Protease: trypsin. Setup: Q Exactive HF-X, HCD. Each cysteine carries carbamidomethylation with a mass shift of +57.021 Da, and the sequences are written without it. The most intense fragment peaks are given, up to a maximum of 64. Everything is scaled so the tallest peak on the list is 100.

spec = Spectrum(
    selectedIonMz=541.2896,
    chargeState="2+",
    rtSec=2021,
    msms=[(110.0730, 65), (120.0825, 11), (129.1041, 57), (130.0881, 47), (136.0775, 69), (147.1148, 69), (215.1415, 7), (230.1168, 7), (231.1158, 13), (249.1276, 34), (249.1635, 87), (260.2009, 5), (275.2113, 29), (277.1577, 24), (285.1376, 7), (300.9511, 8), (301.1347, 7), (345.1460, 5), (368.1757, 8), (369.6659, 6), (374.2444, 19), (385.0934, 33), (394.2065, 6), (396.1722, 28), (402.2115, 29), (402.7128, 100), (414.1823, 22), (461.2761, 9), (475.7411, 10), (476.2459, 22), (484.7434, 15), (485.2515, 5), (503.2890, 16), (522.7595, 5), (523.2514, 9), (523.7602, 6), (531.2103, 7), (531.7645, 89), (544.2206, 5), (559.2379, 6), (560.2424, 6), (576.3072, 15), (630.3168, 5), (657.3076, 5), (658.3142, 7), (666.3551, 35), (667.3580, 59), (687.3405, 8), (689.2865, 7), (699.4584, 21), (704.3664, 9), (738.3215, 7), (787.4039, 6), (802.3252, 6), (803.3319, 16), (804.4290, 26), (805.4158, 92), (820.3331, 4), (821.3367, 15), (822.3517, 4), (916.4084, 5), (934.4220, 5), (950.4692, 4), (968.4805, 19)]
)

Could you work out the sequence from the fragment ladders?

In neutral form, the 2+ precursor at m/z 541.2896 has a mass of 1080.565 Da.

y ions: C-terminus first, starting mass water plus a proton (19.018):
y1 147.1148: +128.0970 = K
y2 275.2113: +128.0965 = K
y? 461.2761: +186.0648 = a gap that could be W, or A + D, or E + G
y? 576.3072: +115.0311 = D
y? 704.3664: +128.0592 = Q
y? 805.4158: +101.0494 = T
y? 968.4805: +163.0647 = Y
Intact peptide (MH+) less the final y ion: 113.09 = L/I

That gives LYTQD<gap 186.0648>KK; these steps do not settle the rest. Each L may be isoleucine.

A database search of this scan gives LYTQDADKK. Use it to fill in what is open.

The gap of 186.0648 is AD, calculated 186.064.
Peptide mass: 1080.545 Da (calculated).

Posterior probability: 0.99
Annotated peaks: y1-H2O (129.1041) | y1-NH3 (130.0881) | immonium Y (136.0775) | y1 (147.1148) | a2 (249.1635) | y2 (275.2113) | b2 (277.1577) | internal-TQD (345.1460) | y7-H2O++ (394.2065) | y4 (461.2761) | y8-H2O++ (475.7411) | y8++ (484.7434) | y5 (576.3072) | y6-NH3 (687.3405) | y6 (704.3664) | y7-H2O (787.4039) | y7 (805.4158) | y8-H2O (950.4692) | y8 (968.4805)